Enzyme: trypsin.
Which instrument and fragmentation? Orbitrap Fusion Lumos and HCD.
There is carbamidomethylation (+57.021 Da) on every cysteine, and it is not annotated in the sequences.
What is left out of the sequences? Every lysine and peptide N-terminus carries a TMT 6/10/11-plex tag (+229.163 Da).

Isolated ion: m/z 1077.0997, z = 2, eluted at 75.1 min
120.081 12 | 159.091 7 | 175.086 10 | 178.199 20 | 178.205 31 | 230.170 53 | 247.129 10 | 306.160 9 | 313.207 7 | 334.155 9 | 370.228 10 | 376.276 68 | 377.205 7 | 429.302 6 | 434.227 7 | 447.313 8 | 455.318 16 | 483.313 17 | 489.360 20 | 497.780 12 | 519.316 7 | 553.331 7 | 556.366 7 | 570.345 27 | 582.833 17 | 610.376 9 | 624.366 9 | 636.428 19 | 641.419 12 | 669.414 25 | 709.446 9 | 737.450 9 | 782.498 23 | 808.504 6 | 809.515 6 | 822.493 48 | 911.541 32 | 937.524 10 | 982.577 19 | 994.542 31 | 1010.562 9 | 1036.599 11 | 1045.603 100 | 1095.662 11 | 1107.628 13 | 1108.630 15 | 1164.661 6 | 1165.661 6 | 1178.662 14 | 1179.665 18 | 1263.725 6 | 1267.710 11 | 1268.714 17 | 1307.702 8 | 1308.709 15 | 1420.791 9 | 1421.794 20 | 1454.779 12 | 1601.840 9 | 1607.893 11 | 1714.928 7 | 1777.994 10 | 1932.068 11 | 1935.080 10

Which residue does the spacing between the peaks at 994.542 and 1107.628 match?
The spacing of 113.086 matches leucine or isoleucine (L/I), whose residue mass is 113.084.

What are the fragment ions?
{"imm F": 120.081, "intact tag": 230.170, "b2-CH4SO": 370.228, "y1": 376.276, "b1": 377.205, "b2": 434.227, "b3-CH4SO": 483.313, "y2": 489.360, "a3": 519.316, "b4-CH4SO": 570.345, "y3": 636.428, "b5-CH4SO": 669.414, "b6-CH4SO": 782.498, "y5": 822.493, "b7-CH4SO": 911.541, "y6": 937.524, "b8-CH4SO": 982.577, "y7": 994.542, "b9-CH4SO": 1095.662, "y8": 1107.628, "y8 13C": 1108.630, "y9": 1178.662, "y9 13C": 1179.665, "b11-CH4SO": 1267.710, "y10": 1307.702, "y11": 1420.791}

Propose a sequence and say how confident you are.
M(+15.99)GISVLEALGDGEFIK
Certainty: very strong, 99%

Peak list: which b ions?
b1 and b2.

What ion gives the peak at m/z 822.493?
The peak at m/z 822.493 belongs to y5, i.e. the last 5 residues (GEFIK), charge 1+.

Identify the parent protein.
Phosphoenolpyruvate carboxykinase, cytosolic [GTP] (Pck1, Q9Z2V4), residues 176 to 191.